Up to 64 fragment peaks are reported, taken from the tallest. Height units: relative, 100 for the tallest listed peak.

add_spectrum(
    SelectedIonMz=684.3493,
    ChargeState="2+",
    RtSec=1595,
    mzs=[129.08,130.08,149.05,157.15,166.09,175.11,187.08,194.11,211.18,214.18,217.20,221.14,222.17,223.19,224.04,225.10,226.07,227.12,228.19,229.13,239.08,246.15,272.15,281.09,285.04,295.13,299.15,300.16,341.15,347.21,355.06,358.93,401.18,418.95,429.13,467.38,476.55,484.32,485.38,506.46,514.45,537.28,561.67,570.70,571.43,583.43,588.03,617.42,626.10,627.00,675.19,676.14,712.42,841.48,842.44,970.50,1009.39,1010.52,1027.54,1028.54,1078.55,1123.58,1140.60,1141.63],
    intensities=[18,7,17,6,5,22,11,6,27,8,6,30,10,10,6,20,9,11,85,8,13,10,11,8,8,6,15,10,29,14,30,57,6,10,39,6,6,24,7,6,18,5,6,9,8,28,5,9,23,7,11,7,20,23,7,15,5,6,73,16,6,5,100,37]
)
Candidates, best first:
#1 VQLGQ(+0.98)EEVHTAR, 0.98
Modified residues: deamidation on Q5
Formula: C57H94N18O21
Precursor neutral mass: 1366.684 Da
Order taken from the database: V1-Q2
Ion assignments:
157.15  y1-H2O
175.11  y1
211.18  b2-NH3
228.19  b2
246.15  y2
341.15  b3
347.21  y3
467.38  y4-NH3
484.32  y4
485.38  y4 iso1
514.45  y9++
583.43  y5
675.19  precursor-H2O++
712.42  y6
841.48  y7
842.44  y7 iso1
970.50  y8
1010.52  y9-NH3
1027.54  y9
1028.54  y9 iso1
1123.58  y10-NH3
1140.60  y10
1141.63  y10 iso1

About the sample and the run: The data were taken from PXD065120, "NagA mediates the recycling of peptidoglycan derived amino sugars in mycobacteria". The sample comes from Mycolicibacterium smegmatis. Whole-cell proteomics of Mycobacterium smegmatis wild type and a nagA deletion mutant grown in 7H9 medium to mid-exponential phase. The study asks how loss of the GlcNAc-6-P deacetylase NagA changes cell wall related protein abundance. Sample details: material: whole cells; medium: Middlebrook 7H9; time: mid-exponential phase (OD600 0.8); genotype: wild type. The digest was prepared with trypsin. The experiment used Orbitrap Fusion as its mass spectrometer. Expect fragment mass errors of up to 0.5 m/z.